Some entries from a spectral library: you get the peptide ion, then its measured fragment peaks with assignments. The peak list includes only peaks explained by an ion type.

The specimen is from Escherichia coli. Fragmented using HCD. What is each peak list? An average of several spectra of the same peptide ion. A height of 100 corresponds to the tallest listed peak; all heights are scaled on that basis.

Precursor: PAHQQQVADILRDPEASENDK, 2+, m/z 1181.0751
110.071 ; intensité 100.00 <Imm-H>
147.113 ; intensité 8.20 <y1>
209.104 ; intensité 18.20 <int. AH>
257.125 ; intensité 9.90 <int. QQ>
262.140 ; intensité 10.24 <y2>
266.125 ; intensité 33.57 <int. HQ>
306.156 ; intensité 50.39 <b3>
337.163 ; intensité 11.28 <int. AHQ>
376.181 ; intensité 19.07 <y3>
394.184 ; intensité 8.48 <int. HQQ>
406.221 ; intensité 8.14 <a4>
434.215 ; intensité 31.30 <b4>
522.244 ; intensité 9.43 <int. HQQQ>
562.274 ; intensité 19.45 <b5>
592.258 ; intensité 16.37 <y5>
663.297 ; intensité 14.27 <y6>
673.309 ; intensité 8.26 <b6-NH3>
690.333 ; intensité 19.90 <b6>
789.404 ; intensité 9.06 <b7>
889.390 ; intensité 35.99 <y8>
975.472 ; intensité 11.89 <b9>
1386.688 ; intensité 21.48 <y12>
1472.769 ; intensité 17.99 <b13>
1501.726 ; intensité 8.98 <y13>
1572.761 ; intensité 20.24 <y14>
1654.808 ; intensité 8.69 <y15-NH3>
1671.825 ; intensité 17.29 <y15>
1782.857 ; intensité 12.52 <y16-NH3>
1799.891 ; intensité 11.47 <y16>
1910.929 ; intensité 11.10 <y17-NH3>
1927.940 ; intensité 12.77 <y17>
Certainty: 0.99